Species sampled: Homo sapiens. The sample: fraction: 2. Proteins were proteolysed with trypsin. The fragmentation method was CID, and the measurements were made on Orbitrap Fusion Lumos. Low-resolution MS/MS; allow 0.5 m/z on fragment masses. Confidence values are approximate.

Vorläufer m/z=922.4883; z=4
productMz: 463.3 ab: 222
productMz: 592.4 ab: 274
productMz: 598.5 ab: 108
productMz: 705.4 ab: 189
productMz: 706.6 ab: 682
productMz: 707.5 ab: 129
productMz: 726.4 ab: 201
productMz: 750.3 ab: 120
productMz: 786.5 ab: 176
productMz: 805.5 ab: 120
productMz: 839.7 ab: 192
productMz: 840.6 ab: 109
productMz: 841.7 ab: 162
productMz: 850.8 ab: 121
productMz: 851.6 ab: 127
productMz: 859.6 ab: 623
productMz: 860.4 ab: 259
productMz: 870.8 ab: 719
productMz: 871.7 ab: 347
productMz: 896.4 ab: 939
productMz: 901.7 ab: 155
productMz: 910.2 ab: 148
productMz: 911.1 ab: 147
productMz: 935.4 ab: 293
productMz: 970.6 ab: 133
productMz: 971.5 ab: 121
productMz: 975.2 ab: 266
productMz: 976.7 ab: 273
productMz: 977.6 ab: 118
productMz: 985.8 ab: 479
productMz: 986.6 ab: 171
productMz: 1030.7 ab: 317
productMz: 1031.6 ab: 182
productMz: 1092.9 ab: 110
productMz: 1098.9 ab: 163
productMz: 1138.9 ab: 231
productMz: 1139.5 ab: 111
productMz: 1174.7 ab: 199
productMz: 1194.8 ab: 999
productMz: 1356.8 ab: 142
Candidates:
* (tmt)-LAALQLMQQNASQLETPSSLENGGPSSLESK(tmt) [90%]
Mods: a TMT 6/10/11-plex tag on the N-terminus and a TMT 6/10/11-plex tag on K31 | Calculated mass: 3685.9239 Da | Intensity explained: 48% | Cleavages seen: 12 of 30 | Residues the ladder does not order: L1-L4, Q9-A11, S12-L14, P17-S27, S30-K31
Ion assignments: {"463.3": "y2", "592.4": "y3", "705.4": "y4", "859.6": "y15^2", "910.2": "y16^2", "1138.9": "y20^2", "598.5": "b4", "726.4": "b5", "839.7": "b6", "970.6": "b7", "1098.9": "b8", "706.6": "b11^2", "870.8": "b14^2", "935.4": "b15^2", "985.8": "b16^2", "976.7": "y7 or b16-18^2", "840.6": "b6 isotope"}